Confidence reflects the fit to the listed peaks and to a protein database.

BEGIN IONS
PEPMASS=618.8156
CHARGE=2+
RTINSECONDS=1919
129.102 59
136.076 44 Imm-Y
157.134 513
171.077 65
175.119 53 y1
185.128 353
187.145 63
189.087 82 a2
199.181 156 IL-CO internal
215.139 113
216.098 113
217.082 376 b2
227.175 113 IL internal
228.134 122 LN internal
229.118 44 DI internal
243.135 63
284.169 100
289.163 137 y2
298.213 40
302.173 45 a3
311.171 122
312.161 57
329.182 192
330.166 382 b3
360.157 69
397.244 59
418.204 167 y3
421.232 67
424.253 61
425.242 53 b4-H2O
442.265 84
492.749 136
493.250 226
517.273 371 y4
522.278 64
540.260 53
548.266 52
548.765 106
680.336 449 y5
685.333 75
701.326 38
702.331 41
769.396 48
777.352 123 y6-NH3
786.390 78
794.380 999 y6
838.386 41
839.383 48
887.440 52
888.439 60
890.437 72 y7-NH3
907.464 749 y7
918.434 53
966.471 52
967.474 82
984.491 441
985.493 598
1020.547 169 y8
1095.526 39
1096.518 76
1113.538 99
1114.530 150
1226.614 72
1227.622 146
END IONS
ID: TDILNYVENR
Confidence: very high, 99%
Precursor mass error: +1.6 ppm
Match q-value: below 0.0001
Organism: Cellulophaga lytica
Probable co-eluting peptide: ALLNTLLEPTTYTHHK (3+, m/z 618.01): 185.128 = b2 | 284.169 = y2 | 298.213 = b3 | 421.232 = y3 | 522.278 = y4 | 786.390 = y6 | 887.440 = y7 | 984.491 = y8 | 1113.538 = y9 | 1226.614 = y10

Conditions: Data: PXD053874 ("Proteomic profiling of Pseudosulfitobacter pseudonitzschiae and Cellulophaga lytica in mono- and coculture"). Organisms in this study: Cellulophaga lytica and Pseudosulfitobacter pseudonitzschiae. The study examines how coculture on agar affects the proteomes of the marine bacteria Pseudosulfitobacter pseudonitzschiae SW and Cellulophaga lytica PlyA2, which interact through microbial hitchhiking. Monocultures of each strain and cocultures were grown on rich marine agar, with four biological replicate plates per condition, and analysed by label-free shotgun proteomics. Conditions of this sample: material: cells from agar colonies; medium: RMAR agar (1.2% agar). Enzymatic digestion was performed using trypsin. Acquisition details: instrument Orbitrap Exploris 480, fragmentation HCD.